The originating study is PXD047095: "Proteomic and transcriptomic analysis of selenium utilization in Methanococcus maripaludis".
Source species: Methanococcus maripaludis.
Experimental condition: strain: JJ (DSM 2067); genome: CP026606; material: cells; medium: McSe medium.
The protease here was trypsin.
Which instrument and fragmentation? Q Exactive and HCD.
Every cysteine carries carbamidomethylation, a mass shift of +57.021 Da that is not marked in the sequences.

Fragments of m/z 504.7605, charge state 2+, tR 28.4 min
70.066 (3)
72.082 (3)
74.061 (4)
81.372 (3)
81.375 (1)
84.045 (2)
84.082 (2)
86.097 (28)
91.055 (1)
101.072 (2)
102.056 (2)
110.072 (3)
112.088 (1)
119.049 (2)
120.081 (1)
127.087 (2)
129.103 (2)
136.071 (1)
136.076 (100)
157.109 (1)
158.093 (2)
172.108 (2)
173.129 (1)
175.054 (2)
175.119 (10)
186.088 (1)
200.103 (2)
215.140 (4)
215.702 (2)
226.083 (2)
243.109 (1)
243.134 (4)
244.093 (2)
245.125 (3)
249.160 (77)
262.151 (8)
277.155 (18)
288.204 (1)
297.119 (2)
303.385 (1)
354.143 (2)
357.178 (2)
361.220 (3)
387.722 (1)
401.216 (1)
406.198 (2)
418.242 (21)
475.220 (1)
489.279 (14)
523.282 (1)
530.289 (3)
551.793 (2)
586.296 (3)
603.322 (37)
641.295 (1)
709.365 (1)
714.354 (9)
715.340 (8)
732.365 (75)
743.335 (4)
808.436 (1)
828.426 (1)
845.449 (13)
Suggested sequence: YLENAGVSR (confidence 99%)
Monoisotopic mass: 1007.5036 Da
Error: +2.8 ppm
Matched intensity: 88%
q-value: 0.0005
Order not shown by the fragments: none
Peak labels:
- V immonium, 72.082
- E-H2O immonium, 84.045
- L/I immonium, 86.097
- E immonium, 102.056
- R-NH3 immonium, 112.088
- Y immonium, 136.076
- y_1-H2O, 157.109
- y_1-NH3, 158.093
- y_1, 175.119
- int NA, 186.088
- int LE-CO, 215.140
- int EN-H2O, 226.083
- int NAG, 243.109
- int LE, 243.134
- int EN, 244.093
- y_2-NH3, 245.125
- a_2, 249.160
- y_2, 262.151
- b_2, 277.155
- int LEN, 357.178
- y_3, 361.220
- y_4-NH3, 401.216
- b_3, 406.198
- y_4, 418.242
- y_5, 489.279
- y_6-NH3, 586.296
- y_6, 603.322
- y_7-H2O, 714.354
- y_7-NH3, 715.340
- y_7, 732.365
- y_8-NH3, 828.426
- y_8, 845.449